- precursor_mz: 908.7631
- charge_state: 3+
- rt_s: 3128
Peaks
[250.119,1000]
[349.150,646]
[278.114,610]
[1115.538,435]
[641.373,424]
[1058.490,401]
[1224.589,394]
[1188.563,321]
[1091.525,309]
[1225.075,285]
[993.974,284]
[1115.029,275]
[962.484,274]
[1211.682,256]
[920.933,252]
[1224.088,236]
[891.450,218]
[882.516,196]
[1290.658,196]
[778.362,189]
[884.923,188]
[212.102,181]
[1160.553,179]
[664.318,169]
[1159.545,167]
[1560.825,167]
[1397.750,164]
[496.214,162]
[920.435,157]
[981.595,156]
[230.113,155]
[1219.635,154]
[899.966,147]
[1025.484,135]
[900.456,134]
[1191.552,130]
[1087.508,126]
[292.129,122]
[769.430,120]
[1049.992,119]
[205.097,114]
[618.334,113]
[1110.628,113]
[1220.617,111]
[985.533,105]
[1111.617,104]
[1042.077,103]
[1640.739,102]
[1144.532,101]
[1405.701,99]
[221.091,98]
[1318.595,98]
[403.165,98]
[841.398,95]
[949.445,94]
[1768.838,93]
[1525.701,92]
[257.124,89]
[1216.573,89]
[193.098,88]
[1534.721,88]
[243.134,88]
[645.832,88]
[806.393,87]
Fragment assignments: 664.318 y5, 778.362 y6, 891.450 y7, 962.484 y8, 1091.525 y9, 1219.635 y10, 1290.658 y11, 645.832 y11^2+, 1405.701 y12, 1534.721 y13, 841.398 y14^2+, 1768.838 y15, 884.923 y15^2+, 920.435 y16^2+, 993.974 y17^2+, 1058.490 y18^2+, 1115.029 y19^2+, 1188.563 y20^2+, 1224.088 y21^2+, 278.114 b2, 349.150 b3, 496.214 b4, 1049.992 y18-NH3^2+, 1025.484 b9-H2O, 250.119 a2, 243.134 int IE, 920.933 y16^2+ 13C, 1115.538 y19^2+ 13C, 1224.589 y21^2+ 13C
Peptide candidates: {"[Carbamidomethyl]-GYAFIEFASFEDAKEALNSC[Carbamidomethyl]NKR": "70%"}
Measured neutral mass: 2723.267 Da

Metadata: Taxonomy: Homo sapiens. Recorded for this sample: strain: HEK293T; material: cells; treatment: paclitaxel (mitotic arrest); time: mitosis; medium: DMEM with 10% fetal bovine serum; extract: anti-FLAG immunoprecipitation, in-gel digest. The digesting enzyme was trypsin. The instrument was Q Exactive HF, and the fragmentation method was HCD.